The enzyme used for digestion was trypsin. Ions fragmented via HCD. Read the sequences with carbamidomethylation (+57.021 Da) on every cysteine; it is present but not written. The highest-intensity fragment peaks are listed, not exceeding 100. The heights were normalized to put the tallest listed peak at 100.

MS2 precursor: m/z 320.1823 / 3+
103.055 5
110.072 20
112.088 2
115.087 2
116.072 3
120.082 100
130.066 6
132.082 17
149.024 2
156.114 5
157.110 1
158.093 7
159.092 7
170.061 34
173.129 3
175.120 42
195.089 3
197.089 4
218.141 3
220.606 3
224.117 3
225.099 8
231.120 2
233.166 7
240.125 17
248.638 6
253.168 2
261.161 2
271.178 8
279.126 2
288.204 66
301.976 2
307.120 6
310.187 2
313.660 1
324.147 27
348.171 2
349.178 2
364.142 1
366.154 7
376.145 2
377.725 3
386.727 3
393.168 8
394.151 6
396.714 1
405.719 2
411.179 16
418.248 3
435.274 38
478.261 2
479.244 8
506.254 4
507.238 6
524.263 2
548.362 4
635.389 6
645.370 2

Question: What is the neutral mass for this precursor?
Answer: By the relation M = (m/z − 1.00728) × 3, M is 957.525 Da.

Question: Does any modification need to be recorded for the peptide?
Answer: No, there is none to report.

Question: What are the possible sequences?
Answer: WHSLFLR
Certainty: 99%

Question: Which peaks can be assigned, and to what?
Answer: 175.120 y_1, 288.204 y_2, 435.274 y_3, 218.141 y_3++, 548.362 y_4, 635.389 y_5, 386.727 y_6++, 324.147 b_2, 411.179 b_3, 524.263 b_4, 157.110 y_1-H2O, 158.093 y_1-NH3, 271.178 y_2-NH3, 418.248 y_3-NH3, 377.725 y_6-H2O++, 393.168 b_3-H2O, 197.089 b_3-H2O++, 506.254 b_4-H2O, 225.099 int(HS), 233.166 int(LF-CO), 261.161 int(LF), 110.072 imm(H), 112.088 imm(R-NH3), 120.082 imm(F), 159.092 imm(W)

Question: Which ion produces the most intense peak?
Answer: Assignment for m/z 120.082: imm(F), i.e. the immonium ion of phenylalanine.

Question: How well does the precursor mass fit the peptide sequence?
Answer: Taking 320.1801 as the calculated m/z, the error equals +6.9 ppm.

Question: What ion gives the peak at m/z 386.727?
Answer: What appears at m/z 386.727 is y_6++, namely the last 6 residues (HSLFLR), charge 2+.